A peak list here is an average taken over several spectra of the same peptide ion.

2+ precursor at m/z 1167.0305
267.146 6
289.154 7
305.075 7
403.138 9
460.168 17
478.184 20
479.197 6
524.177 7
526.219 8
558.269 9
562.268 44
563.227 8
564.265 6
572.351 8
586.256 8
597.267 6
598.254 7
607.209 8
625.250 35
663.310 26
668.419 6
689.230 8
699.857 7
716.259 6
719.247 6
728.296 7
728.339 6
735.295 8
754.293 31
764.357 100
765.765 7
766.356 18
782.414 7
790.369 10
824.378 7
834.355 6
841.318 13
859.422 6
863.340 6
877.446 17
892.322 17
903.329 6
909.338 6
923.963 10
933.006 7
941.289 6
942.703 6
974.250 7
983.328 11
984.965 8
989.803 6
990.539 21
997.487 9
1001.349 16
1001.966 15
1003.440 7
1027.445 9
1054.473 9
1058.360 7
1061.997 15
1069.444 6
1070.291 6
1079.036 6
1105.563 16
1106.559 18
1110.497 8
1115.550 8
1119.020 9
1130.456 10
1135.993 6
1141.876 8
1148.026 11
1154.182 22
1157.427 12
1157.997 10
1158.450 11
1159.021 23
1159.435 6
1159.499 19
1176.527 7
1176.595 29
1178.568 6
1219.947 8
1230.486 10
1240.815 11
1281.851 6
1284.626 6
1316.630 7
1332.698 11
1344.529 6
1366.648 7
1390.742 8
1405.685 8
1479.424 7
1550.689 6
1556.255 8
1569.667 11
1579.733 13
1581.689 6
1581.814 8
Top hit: DNTFFESC[Carbamidomethyl]GVADLITTC[Carbamidomethyl]LGGR
Confidence: 99%
Theoretical neutral mass: 2332.0464 Da
Share of listed intensity explained: 46%
Bond coverage: 15 of 20
Assignments: 289.154 -> y3; 562.268 -> y5; 663.310 -> y6; 764.357 -> y7; 877.446 -> y8; 990.539 -> y9; 1105.563 -> y10; 1176.595 -> y11; 1332.698 -> y13; 1579.733 -> y15; 790.369 -> y15++; 1001.966 -> y18++; 478.184 -> b4; 625.250 -> b5; 754.293 -> b6; 841.318 -> b7; 1001.349 -> b8; 1058.360 -> b9; 1157.427 -> b10; 1569.667 -> b14; 859.422 -> y8-H2O; 460.168 -> b4-H2O; 983.328 -> b8-H2O; 1157.997 -> precursor-H2O++; 524.177 -> int. FESC[Carbamidomethyl]; 1106.559 -> y10 M+1

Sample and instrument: Sample source (organism): Zea mays. Fragmentation technique: CID.